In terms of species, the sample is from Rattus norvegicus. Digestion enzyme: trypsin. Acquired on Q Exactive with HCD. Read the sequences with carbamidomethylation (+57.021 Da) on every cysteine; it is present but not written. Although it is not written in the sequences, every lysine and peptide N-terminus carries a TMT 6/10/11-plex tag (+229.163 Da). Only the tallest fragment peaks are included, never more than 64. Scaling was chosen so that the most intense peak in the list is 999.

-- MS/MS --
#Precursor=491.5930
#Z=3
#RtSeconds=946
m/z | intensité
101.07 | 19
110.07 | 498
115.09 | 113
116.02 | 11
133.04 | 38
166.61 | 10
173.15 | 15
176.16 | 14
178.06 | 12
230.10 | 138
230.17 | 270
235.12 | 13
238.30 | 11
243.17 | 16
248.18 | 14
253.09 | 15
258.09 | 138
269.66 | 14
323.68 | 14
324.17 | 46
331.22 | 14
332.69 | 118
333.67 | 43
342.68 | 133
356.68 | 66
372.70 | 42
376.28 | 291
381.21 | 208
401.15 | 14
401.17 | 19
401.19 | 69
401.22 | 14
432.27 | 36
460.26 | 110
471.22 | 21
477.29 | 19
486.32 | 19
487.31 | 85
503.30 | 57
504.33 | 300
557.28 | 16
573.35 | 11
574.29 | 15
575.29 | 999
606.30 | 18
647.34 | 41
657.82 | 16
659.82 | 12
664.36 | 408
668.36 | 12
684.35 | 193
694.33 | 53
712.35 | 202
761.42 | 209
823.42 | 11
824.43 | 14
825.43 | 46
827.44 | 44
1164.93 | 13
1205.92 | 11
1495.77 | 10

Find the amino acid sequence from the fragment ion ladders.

With a charge of 3+, the precursor at m/z 491.5930 amounts to 1471.757 Da as a neutral molecule.

From the C-terminus, the y series, with water plus one proton (19.018) as its origin:
y1 376.28: +357.26 = K(+229.16)
y2 504.33: +128.05 = Q
y3 664.36: +160.03 = C(+57.02)
y4 761.42: +97.06 = P
MH+ minus the last y ion: 711.34 = a stretch of undetermined residues

From a start of one proton (1.007), the b ions read from the N-terminal end:
b1 331.22: +330.21 = T with the terminal +229.16
b2 460.26: +129.04 = E
b3 575.29: +115.03 = D
b4 712.35: +137.06 = H

Match = TEDHPCQK, mass (calc.) = 1471.750 Da.

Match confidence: 0.99
Peak labels: 376.28 [y1] | 504.33 [y2] | 664.36 [y3] | 332.69 [y3^2+] | 761.42 [y4] | 381.21 [y4^2+] | 331.22 [b1] | 460.26 [b2] | 575.29 [b3] | 712.35 [b4] | 356.68 [b4^2+] | 486.32 [y2-18] | 487.31 [y2-17] | 647.34 [y3-17] | 324.17 [y3-17^2+] | 372.70 [y4-17^2+] | 557.28 [b3-18] | 694.33 [b4-18] | 432.27 [a2] | 684.35 [a4] | 230.10 [internal PC-28] | 235.12 [internal HP] | 253.09 [internal DH] | 258.09 [internal PC] | 101.07 [immonium Q] | 110.07 [immonium H] | 133.04 [immonium C(cam)] | 230.17 [cleaved tag]